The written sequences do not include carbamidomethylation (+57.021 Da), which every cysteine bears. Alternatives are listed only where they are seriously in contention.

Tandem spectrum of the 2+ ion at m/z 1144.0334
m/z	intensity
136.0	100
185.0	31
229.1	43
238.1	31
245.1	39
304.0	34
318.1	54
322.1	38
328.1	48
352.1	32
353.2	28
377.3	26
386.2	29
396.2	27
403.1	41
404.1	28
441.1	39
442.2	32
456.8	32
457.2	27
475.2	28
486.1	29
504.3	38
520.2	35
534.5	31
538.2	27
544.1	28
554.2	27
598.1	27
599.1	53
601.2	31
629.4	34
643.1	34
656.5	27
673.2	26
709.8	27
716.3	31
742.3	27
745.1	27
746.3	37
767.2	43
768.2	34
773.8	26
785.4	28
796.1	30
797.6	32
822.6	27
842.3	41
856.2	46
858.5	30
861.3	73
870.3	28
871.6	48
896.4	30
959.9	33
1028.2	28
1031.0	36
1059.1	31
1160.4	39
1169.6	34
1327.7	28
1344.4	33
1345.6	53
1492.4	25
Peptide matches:
1. ASYFPFTEPSAEVDLEWNGK (prob. 0.90)
Monoisotopic mass: 2286.0481 Da
Intensity explained: 25%
Bond coverage: 7 of 19
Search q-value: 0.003
Protein: Phenylalanine--tRNA ligase alpha subunit (pheS, Q10YV2)
Protein positions: 251-270
Species: Trichodesmium erythraeum
Identified fragments:
ion	m/z
y3	318.1
y4	504.3
y6	746.3
y7	861.3
y10	1160.4
y12	1344.4
y12++	673.2
b3	322.1
y4-H2O	486.1
b3-H2O	304.0
a5	538.2
b12 or y12-NH3	1327.7
imm(Y)	136.0

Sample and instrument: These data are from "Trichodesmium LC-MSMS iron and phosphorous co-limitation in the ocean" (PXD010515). The biological material was derived from Trichodesmium erythraeum IMS101. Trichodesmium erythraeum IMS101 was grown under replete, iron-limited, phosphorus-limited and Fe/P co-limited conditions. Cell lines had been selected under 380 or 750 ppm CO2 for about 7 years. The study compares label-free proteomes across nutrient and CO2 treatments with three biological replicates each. Recorded for this sample: strain: IMS101. Enzyme: trypsin. Instrument for these spectra: Orbitrap Fusion. Low-resolution MS/MS; allow 0.5 m/z on fragment masses.